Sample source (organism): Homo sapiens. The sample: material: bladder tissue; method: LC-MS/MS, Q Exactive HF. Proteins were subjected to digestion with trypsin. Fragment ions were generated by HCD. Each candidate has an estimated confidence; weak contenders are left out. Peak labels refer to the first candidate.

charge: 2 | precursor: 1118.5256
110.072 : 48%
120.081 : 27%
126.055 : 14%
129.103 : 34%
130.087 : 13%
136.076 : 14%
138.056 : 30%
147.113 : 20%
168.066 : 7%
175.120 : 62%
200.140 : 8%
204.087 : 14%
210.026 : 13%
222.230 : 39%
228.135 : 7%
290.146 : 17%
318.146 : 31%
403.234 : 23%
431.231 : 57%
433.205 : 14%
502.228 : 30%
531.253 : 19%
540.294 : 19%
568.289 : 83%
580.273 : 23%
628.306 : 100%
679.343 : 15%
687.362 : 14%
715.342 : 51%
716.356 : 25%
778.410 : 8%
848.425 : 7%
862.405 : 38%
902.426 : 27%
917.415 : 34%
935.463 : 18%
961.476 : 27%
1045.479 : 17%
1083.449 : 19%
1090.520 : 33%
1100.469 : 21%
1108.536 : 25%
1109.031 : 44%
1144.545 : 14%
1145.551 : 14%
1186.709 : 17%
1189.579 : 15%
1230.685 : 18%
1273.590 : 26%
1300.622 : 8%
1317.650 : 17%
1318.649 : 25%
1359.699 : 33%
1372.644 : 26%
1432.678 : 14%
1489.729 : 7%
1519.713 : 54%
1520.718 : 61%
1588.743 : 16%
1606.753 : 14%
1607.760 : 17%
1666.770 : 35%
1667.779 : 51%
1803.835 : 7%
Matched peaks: y1 +R at 175.120, y2 +D at 290.146, y5 +PGS at 531.253, y6 +P at 628.306, y7 +S at 715.342, y8 +F at 862.405, y9 +V at 961.476, y10 +E at 1090.520, y11 +V at 1189.579, y12 +Q at 1317.650, y13 +D at 1432.678, y14 +S at 1519.713, y15 +F at 1666.770, y16 +H at 1803.835, y16(2+) at 902.426, b4 at 433.205, y12-NH3 at 1300.622, internal-GGL at 228.135, internal-VFSP at 431.231, Imm-H at 110.072, Imm-F at 120.081, Imm-Y at 136.076, y12 13C at 1318.649, y14 13C at 1520.718, y15 13C at 1667.779
Candidates: {"[Acetyl]-YGGLHFSDQVEVFSPPGSDR": "good"}
Calculated mass: 2235.0233 Da
Precursor mass error: +6.0 ppm
Order taken from the database: Y1-L4, P16-S18